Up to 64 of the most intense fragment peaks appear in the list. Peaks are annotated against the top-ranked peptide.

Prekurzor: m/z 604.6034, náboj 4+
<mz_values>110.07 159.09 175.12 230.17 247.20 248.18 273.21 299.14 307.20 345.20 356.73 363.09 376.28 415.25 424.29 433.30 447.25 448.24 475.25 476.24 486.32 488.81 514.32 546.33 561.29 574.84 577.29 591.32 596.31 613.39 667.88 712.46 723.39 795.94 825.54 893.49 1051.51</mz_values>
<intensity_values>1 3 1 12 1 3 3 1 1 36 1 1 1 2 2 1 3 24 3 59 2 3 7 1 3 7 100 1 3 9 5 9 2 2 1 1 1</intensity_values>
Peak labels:
- y_1, 376.28
- y_2, 433.30
- y_4²⁺, 424.29
- y_5²⁺, 488.81
- y_6²⁺, 546.33
- y_7²⁺, 574.84
- y_8²⁺, 667.88
- y_11²⁺, 795.94
- b_2, 415.25
- b_3, 514.32
- b_4, 613.39
- b_5, 712.46
- b_6, 825.54
- y_9-NH3²⁺, 723.39
- y_13-NH3²⁺, 893.49
- a_1, 273.21
- a_3, 486.32
- immonium W, 159.09
- intact tag, 230.17
Candidate: (tmt)-ANVVVIGAQWGDEGK(tmt)GK(tmt)
Confidence: very high
Chemical formula: C100[13C]12H182N25[15N]3O30 | Theoretical neutral mass: 2414.3890 Da | Error: -1.9 ppm | Matched intensity: 23% | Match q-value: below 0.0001 | Measured neutral mass: 2414.384 Da | Order taken from the database: A1-N2, G7-Q9, G14-K15

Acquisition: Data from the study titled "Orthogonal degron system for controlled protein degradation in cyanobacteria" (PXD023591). Sample origin: Synechococcus elongatus PCC 7942 = FACHB-805. The study installs and optimizes an orthogonal degron system for inducible, controlled protein degradation in the cyanobacterium Synechococcus elongatus PCC 7942. Proteome-wide effects were assessed by TMT-labelled quantitative proteomics comparing uninduced cultures with cultures induced for 2 h and 4 h, three replicates each, all multiplexed in one run. Recorded for this sample: strain: PCC 7942; method: TMT labelling, nanoLC-MS/MS Q Exactive HF-X, HCD DDA; mixed conditions: uninduced, 2 h induced, 4 h induced degron system (3 replicates each). The peptides result from digestion with trypsin.